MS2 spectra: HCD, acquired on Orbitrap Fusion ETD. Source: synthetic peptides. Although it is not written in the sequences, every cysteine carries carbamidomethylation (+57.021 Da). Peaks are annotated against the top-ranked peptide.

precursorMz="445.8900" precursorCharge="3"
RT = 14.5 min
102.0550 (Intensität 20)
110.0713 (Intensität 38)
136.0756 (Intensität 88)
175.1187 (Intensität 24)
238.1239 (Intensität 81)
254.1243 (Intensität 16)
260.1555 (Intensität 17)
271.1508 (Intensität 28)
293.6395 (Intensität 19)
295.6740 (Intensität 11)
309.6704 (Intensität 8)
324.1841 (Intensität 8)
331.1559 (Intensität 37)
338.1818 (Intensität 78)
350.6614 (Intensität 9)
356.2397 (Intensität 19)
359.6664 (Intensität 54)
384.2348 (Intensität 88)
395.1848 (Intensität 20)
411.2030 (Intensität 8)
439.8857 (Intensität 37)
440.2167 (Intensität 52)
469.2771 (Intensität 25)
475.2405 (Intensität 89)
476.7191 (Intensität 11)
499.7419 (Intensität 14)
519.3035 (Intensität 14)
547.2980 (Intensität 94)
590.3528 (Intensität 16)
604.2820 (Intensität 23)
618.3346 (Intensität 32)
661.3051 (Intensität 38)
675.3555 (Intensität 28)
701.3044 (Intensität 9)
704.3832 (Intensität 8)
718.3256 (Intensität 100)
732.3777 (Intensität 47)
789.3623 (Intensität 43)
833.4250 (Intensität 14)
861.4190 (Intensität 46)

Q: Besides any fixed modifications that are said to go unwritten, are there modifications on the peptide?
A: None to report.

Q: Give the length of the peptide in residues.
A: Number of residues: 11.

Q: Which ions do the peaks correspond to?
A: 175.12 is y1 +R; 338.18 is y2 +Y; 475.24 is y3 +H; 238.12 is y3++; 604.28 is y4 +E; 661.31 is y5 +G; 331.16 is y5++; 718.33 is y6 +G; 359.67 is y6++; 789.36 is y7 +A; 395.18 is y7++; 476.72 is y8++ +Y; 271.15 is b2 +NR; 384.23 is b3 +I; 547.30 is b4 +Y; 618.33 is b5 +A; 309.67 is b5++; 675.36 is b6 +G; 732.38 is b7 +G; 861.42 is b8 +E; 499.74 is b9++ +H; 293.64 is y4-H2O++; 701.30 is y6-NH3; 350.66 is y6-H2O++; 254.12 is b2-NH3; 356.24 is a3; 519.30 is a4; 704.38 is a7; 833.43 is a8; 439.89 is precursor-H2O+++; 440.22 is precursor-NH3+++; 102.06 is imm(E); 110.07 is imm(H)

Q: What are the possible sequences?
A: NRIYAGGEHYR
Match confidence: near certain, 99%